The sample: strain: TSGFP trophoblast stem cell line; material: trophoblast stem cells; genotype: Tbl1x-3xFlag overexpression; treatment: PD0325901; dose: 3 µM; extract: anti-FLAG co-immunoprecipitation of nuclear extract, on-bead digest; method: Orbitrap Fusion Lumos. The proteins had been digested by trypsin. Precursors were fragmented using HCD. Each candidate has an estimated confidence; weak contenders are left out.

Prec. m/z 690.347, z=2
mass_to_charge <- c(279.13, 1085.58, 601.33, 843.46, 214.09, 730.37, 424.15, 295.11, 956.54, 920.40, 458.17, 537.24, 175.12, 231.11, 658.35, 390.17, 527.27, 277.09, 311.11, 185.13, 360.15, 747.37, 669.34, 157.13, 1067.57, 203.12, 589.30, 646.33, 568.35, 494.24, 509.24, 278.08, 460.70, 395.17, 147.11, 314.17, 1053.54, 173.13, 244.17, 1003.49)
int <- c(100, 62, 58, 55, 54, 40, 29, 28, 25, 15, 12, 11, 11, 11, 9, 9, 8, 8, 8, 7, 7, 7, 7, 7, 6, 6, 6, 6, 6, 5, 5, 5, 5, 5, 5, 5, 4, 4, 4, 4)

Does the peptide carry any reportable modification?
Yes, as follows: oxidation on M2.

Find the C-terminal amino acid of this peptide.
R = arginine.

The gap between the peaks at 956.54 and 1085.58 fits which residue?
The distance between the peaks is 129.04, which fits the residue mass of glutamate (E), 129.04.

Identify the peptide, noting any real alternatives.
FM[+15.9949]ELLEPLSER - confident

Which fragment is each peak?
y9+ (1085.58); y5+ (601.33); y7+ (843.46); y6+ (730.37); b3+ (424.15); b2+ (295.11); y8+ (956.54); b4+ (537.24); y1+ (175.12); b2-CH4SO+ (231.11); precursor-CH4SO++ (658.35); int. M[+15.9949]EL (390.17); int. M[+15.9949]E (277.09); b3-CH4SO+ (360.15); y9-H2O+ (1067.57); a4+ (509.24)

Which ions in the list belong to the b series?
b2, b3 and b4.

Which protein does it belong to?
Spectrin beta chain, non-erythrocytic 1 (Sptbn1, Q62261), residues 1467 to 1477.